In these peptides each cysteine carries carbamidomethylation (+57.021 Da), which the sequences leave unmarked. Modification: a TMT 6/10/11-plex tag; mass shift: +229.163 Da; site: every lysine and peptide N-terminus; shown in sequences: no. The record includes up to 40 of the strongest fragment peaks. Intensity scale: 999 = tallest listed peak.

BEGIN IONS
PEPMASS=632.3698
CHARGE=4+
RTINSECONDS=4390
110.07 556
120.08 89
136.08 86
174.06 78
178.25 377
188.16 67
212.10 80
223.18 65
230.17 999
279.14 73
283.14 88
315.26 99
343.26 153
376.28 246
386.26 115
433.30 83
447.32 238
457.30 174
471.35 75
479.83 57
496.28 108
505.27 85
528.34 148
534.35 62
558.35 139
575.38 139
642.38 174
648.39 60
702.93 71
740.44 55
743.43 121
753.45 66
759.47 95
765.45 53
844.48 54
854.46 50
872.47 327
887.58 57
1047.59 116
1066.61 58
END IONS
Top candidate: INANTEHLKPNAW(kyn)QAK (90%)
Elemental formula: C104[13C]12H187N28[15N]3O31
Monoisotopic mass: 2525.4323 Da
Mass error: +7.0 ppm
Bonds covered: 13 of 15
Protein: Rhodanese domain protein (Dhaf_1225, B8G167)
Location: 167-182
What each peak is:
mz,ion
230.17,intact tag
110.07,H immonium
872.47,b6
376.28,y1
447.32,y2
457.30,b2
642.38,b4
343.26,b1
528.34,b3
558.35,y3-NH3
575.38,y3
743.43,b5
1047.59,y7
315.26,a1
759.47,y9++
283.14,int PNA
505.27,b7++
212.10,int PN
471.35,int LK
702.93,y8++
740.44,b9++
844.48,a6
765.45,y4
854.46,b6-H2O

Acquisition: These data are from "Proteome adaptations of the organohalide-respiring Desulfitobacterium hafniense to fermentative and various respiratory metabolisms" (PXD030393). Derived from Desulfitobacterium hafniense DCB-2. Proteins were digested with trypsin. Instrument: Orbitrap Fusion Lumos (fragmentation by HCD).